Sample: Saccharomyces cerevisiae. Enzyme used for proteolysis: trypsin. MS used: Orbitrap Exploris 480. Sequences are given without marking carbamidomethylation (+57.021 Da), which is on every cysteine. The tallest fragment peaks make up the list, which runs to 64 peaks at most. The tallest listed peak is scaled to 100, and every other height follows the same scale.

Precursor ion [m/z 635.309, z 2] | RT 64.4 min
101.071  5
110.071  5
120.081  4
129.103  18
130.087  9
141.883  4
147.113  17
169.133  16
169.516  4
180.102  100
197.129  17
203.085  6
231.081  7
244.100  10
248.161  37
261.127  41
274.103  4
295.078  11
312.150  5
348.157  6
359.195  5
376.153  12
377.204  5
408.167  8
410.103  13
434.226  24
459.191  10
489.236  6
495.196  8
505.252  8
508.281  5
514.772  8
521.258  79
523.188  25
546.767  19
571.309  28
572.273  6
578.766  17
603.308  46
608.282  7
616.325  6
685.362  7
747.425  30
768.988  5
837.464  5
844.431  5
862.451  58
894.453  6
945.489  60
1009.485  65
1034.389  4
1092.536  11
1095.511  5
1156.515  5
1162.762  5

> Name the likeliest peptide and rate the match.
1. LM(+15.99)M(+15.99)DIISGETK | 99%

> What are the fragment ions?
521.258 = y5 | 1009.485 = y9 | 945.489 = y9-CH4SO | 862.451 = y8 | 603.308 = p-CH4SO 2+ | 261.127 = b2 | 248.161 = y2 | 747.425 = y7 | 523.188 = b4 | 434.226 = y4 | 546.767 = y10-CH4SO 2+ | 129.103 = y1-H2O | 578.766 = y10 2+ | 147.113 = y1 | 197.129 = b2-CH4SO | 410.103 = internal M(+15.99)M(+15.99)D | 376.153 = internal M(+15.99)DI | 295.078 = internal M(+15.99)M(+15.99) | 459.191 = b4-CH4SO | 130.087 = y1-NH3 | 495.196 = a4 | 408.167 = b3 | 505.252 = y9 2+ | 685.362 = b6-CH4SO | 489.236 = internal M(+15.99)DII | 616.325 = y6-H2O | 572.273 = b5-CH4SO | 1156.515 = y10 | 377.204 = y3 | 359.195 = y3-H2O | 274.103 = internal SGE

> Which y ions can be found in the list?
y1, y2, y3, y4, y5, y7, y8, y9 and y10.

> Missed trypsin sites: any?
No.

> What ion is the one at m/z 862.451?
m/z 862.451 is assigned as y8, that is, the last 8 residues (DIISGETK), charge 1+.

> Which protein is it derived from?
Small ribosomal subunit protein mS29 (RSM23, Q01163), residues 323 to 333.